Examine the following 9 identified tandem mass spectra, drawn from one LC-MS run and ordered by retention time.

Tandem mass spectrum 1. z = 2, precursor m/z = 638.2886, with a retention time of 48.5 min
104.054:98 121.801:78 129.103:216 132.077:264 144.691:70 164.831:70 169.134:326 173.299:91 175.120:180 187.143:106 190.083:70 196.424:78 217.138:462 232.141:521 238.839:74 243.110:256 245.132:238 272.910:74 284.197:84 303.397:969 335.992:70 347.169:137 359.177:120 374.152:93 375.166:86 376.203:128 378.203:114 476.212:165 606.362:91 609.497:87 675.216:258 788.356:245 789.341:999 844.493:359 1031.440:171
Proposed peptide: IMNQPTDEN[Deamidated]GR
How sure: 99%
Peak identities: 104.054 (imm(M)) | 175.120 (y(1)) | 217.138 (a(2)) | 232.141 (y(2)) | 243.110 (internal-NQ) | 245.132 (b(2)) | 347.169 (y(3)) | 359.177 (b(3)) | 374.152 (internal-MNQ) | 476.212 (y(4)) | 789.341 (y(7)) | 1031.440 (y(9))

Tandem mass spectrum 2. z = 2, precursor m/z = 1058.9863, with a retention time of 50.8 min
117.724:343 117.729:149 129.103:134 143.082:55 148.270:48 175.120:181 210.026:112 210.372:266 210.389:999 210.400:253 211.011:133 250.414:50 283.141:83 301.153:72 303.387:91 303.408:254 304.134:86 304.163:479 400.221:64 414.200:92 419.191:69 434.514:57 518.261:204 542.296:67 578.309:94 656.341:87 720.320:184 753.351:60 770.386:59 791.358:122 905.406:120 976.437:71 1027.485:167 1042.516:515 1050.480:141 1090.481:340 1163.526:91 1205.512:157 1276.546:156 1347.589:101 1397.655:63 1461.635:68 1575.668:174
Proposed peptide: AAVGDKNNAADNANASDVDER
How sure: 99%
Peak identities: 143.082 (b(2)) | 175.120 (y(1)) | 301.153 (internal-GDK) | 304.163 (y(2)) | 400.221 (internal-VGDK) | 414.200 (b(5)) | 419.191 (y(3)) | 518.261 (y(4)) | 542.296 (b(6)) | 656.341 (b(7)) | 720.320 (y(6)) | 753.351 (b(8)-NH3) | 770.386 (b(8)) | 791.358 (y(7)) | 905.406 (y(8)) | 976.437 (y(9)) | 1027.485 (b(11)) | 1050.480 (precursor-NH3++) | 1090.481 (y(10)) | 1205.512 (y(11)) | 1276.546 (y(12)) | 1347.589 (y(13)) | 1397.655 (b(15)) | 1461.635 (y(14)) | 1575.668 (y(15))

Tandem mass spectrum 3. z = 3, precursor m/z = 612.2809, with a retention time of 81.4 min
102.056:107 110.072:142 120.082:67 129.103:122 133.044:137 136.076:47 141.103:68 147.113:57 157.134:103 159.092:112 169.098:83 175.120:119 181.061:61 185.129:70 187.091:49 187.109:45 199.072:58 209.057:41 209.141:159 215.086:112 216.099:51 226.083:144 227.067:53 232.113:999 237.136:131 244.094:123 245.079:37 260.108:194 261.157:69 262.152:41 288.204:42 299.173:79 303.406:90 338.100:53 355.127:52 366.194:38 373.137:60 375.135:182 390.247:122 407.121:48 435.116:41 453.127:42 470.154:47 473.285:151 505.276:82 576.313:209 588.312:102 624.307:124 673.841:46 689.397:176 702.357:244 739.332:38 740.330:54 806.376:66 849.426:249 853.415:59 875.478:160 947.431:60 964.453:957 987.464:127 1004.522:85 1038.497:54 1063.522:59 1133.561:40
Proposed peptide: ENEDVNEEWLADKSR as its M+1 isotope
How sure: 99%
Peak identities: 102.056 (a(1)) | 159.092 (imm(W)) | 175.120 (y(1)) | 216.099 (a(2)) | 226.083 (b(2)-H2O) | 227.067 (b(2)-NH3) | 244.094 (b(2)) | 262.152 (y(2)) | 355.127 (b(3)-H2O) | 373.137 (b(3)) | 390.247 (y(3)) | 470.154 (b(4)-H2O) | 505.276 (y(4)) | 576.313 (y(5)) | 624.307 (y(10)++) | 673.841 (y(11)++) | 689.397 (y(6)) | 875.478 (y(7)) | 1004.522 (y(8)) | 1133.561 (y(9))

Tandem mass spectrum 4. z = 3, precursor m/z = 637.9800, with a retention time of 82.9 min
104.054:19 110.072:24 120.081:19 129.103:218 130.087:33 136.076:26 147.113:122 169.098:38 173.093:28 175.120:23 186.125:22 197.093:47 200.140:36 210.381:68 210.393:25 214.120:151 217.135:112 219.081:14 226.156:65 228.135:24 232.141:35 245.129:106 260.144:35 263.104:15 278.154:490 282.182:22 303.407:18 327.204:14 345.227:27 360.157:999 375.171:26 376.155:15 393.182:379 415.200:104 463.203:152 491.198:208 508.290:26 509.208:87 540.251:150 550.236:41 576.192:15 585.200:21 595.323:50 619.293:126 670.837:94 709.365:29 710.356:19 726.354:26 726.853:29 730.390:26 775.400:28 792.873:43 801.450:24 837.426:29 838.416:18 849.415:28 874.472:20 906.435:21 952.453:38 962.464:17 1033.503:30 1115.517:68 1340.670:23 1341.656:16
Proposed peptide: VNIDEPKYDQNSYLGR as its M+1 isotope
How sure: 90%
Peak identities: 136.076 (imm(Y)) | 175.120 (y(1)) | 186.125 (a(2)) | 197.093 (b(2)-NH3) | 214.120 (b(2)) | 232.141 (y(2)) | 327.204 (b(3)) | 345.227 (y(3)) | 508.290 (y(4)) | 595.323 (y(5)) | 670.837 (y(11)++) | 709.365 (y(6)) | 726.354 (y(12)-H2O++) | 726.853 (y(12)-H2O++ isotope) | 792.873 (y(13)++) | 837.426 (y(7)) | 849.415 (y(14)++) | 906.435 (y(15)++) | 952.453 (y(8)) | 1115.517 (y(9)) | 1340.670 (y(11))

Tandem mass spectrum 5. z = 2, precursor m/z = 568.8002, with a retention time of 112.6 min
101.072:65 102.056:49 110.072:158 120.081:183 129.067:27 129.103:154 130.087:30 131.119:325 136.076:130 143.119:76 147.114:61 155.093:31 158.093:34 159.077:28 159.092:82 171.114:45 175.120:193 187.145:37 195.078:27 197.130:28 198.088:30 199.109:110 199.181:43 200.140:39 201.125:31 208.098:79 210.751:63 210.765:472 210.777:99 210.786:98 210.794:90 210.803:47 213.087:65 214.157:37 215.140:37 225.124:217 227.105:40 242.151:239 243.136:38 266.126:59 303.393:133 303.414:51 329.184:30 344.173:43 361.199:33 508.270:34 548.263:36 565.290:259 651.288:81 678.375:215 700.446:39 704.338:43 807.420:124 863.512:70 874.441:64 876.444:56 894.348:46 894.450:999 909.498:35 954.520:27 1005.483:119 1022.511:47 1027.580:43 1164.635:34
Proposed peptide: LQSELGFWR as its M+1 isotope
How sure: 90%
Peak identities: 101.072 (imm(Q)) | 102.056 (imm(E)) | 120.081 (imm(F)) | 143.119 (internal-LG-CO) | 158.093 (y(1)-NH3) | 159.092 (imm(W)) | 171.114 (internal-LG) | 175.120 (y(1)) | 214.157 (a(2)) | 215.140 (internal-EL-CO) | 225.124 (b(2)-NH3) | 242.151 (b(2)) | 243.136 (internal-EL) | 329.184 (b(3)) | 344.173 (y(2)-NH3) | 361.199 (y(2)) | 508.270 (y(3)) | 548.263 (y(4)-NH3) | 565.290 (y(4)) | 678.375 (y(5)) | 807.420 (y(6)) | 876.444 (y(7)-H2O) | 894.450 (y(7)) | 1005.483 (y(8)-NH3) | 1022.511 (y(8))

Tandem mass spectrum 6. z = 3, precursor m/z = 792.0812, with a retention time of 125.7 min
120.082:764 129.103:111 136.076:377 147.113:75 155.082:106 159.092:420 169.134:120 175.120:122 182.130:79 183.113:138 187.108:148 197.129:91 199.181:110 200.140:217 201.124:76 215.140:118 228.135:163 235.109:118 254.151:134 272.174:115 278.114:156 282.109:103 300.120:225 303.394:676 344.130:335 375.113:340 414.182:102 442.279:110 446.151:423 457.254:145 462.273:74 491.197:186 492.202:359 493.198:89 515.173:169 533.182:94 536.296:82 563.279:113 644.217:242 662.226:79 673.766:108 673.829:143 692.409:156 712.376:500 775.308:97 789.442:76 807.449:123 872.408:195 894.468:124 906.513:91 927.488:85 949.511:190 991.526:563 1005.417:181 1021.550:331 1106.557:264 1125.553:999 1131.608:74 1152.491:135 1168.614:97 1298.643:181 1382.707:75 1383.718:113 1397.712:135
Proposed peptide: RPNPALGTVDFVDPSDGTIVFR as its M+1 isotope
How sure: 90%
Peak identities: 120.082 (imm(F)) | 175.120 (y(1)) | 282.109 (internal-DPS-H2O) | 300.120 (internal-DPS) | 536.296 (b(5)) | 692.409 (y(6)) | 789.442 (b(8)-H2O) | 807.449 (b(8)) | 894.468 (y(8)) | 906.513 (b(9)) | 991.526 (y(9)) | 1021.550 (b(10)) | 1106.557 (y(10)) | 1168.614 (b(11)) | 1382.707 (b(13)) | 1383.718 (b(13) isotope)

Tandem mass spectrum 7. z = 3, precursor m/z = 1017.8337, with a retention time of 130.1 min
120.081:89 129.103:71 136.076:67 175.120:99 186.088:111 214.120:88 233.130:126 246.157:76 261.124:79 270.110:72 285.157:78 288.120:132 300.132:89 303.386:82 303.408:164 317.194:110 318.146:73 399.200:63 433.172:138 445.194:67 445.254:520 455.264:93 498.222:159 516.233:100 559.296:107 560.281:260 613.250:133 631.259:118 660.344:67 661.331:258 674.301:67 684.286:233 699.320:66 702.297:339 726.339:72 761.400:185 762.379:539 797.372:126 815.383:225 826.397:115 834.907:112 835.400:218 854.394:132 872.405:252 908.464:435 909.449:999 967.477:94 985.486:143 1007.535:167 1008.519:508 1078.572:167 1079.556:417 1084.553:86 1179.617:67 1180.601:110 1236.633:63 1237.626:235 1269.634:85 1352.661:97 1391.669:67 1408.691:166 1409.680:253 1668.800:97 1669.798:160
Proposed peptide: ADTLDDAIGIVNANPYGNGTAVFTTN[Deamidated]GAAAR
How sure: 98%
Peak identities: 120.081 (imm(F)) | 136.076 (imm(Y)) | 175.120 (y(1)) | 186.088 (internal-NA) | 214.120 (internal-VN) | 233.130 (internal-PY-CO) | 246.157 (y(2)) | 261.124 (internal-PY) | 270.110 (b(3)-H2O) | 285.157 (internal-VNA) | 288.120 (b(3)) | 300.132 (internal-NAN) | 317.194 (y(3)) | 318.146 (internal-PYG) | 399.200 (internal-VNAN) | 445.194 (internal-DTLD) | 445.254 (y(5)) | 498.222 (b(5)-H2O) | 516.233 (b(5)) | 560.281 (y(6)) | 613.250 (b(6)-H2O) | 631.259 (b(6)) | 661.331 (y(7)) | 674.301 (a(7)) | 684.286 (b(7)-H2O) | 702.297 (b(7)) | 762.379 (y(8)) | 797.372 (b(8)-H2O) | 815.383 (b(8)) | 826.397 (y(17)-NH3++) | 834.907 (y(17)++) | 854.394 (b(9)-H2O) | 872.405 (b(9)) | 909.449 (y(9)) | 967.477 (b(10)-H2O) | 985.486 (b(10)) | 1008.519 (y(10)) | 1079.556 (y(11)) | 1084.553 (b(11)) | 1180.601 (y(12)) | 1237.626 (y(13)) | 1269.634 (b(13)) | 1391.669 (y(15)-NH3) | 1408.691 (y(15)) | 1668.800 (y(17)) | 1669.798 (y(17) isotope)

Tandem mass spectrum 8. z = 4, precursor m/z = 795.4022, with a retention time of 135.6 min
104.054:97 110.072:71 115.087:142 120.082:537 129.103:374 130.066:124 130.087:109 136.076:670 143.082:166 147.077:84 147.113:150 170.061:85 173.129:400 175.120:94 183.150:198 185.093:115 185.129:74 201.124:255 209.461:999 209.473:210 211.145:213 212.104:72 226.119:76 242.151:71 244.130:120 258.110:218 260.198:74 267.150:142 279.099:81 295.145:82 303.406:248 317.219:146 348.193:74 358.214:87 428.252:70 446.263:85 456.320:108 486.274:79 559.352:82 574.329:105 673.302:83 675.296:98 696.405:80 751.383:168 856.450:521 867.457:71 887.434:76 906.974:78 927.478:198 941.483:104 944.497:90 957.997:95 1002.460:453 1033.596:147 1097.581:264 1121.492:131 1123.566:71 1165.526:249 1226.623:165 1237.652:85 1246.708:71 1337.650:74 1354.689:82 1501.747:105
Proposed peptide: AADLKEC[Carbamidomethyl]VDYVTTPLFQEGLC[Carbamidomethyl]AHLEGLK as its M+1 isotope
How sure: 99%
Peak identities: 110.072 (imm(H)) | 115.087 (a(2)) | 120.082 (imm(F)) | 129.103 (y(1)-H2O) | 130.087 (y(1)-NH3) | 136.076 (imm(Y)) | 143.082 (b(2)) | 147.113 (y(1)) | 173.129 (internal-VT-CO) | 183.150 (internal-PL-CO) | 201.124 (internal-VT) | 211.145 (internal-PL) | 258.110 (b(3)) | 260.198 (y(2)) | 279.099 (internal-DY) | 317.219 (y(3)) | 358.214 (internal-PLF) | 428.252 (y(4)-H2O) | 446.263 (y(4)) | 486.274 (internal-PLFQ) | 559.352 (y(5)) | 696.405 (y(6)) | 751.383 (y(13)++) | 856.450 (y(15)++) | 887.434 (b(8)) | 906.974 (y(16)++) | 927.478 (y(8)) | 1002.460 (b(9)) | 1097.581 (y(10)) | 1165.526 (b(10)) | 1226.623 (y(11)) | 1337.650 (y(12)-NH3) | 1354.689 (y(12)) | 1501.747 (y(13))

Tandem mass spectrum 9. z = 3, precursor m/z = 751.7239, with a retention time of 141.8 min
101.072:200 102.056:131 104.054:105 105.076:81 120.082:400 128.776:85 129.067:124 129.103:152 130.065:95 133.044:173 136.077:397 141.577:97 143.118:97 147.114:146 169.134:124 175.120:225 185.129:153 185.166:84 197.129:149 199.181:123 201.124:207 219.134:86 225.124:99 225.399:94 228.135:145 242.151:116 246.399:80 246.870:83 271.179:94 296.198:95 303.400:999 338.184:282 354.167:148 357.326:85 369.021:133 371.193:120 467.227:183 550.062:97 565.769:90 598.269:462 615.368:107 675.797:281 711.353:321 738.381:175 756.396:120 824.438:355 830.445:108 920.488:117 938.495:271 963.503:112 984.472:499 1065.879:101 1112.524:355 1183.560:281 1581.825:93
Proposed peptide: QLELGSQLSLAQC[Carbamidomethyl]LIMEYR as its M+1 isotope
How sure: 99%
Peak identities: 101.072 (a(1)) | 102.056 (imm(E)) | 104.054 (imm(M)) | 133.044 (imm(C(cam))) | 136.077 (imm(Y)) | 175.120 (y(1)) | 185.129 (internal-LA) | 201.124 (internal-LS) | 225.124 (b(2)-NH3) | 242.151 (b(2)) | 338.184 (y(2)) | 354.167 (b(3)-NH3) | 371.193 (b(3)) | 467.227 (y(3)) | 598.269 (y(4)) | 711.353 (y(5)) | 738.381 (b(7)-H2O) | 756.396 (b(7)) | 824.438 (y(6)) | 938.495 (b(9)-H2O) | 984.472 (y(7)) | 1112.524 (y(8)) | 1183.560 (y(9))

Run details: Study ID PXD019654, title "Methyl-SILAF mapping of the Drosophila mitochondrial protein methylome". Species: Drosophila melanogaster. Digestion of the proteins employed trypsin. The peptide ions were fragmented by HCD.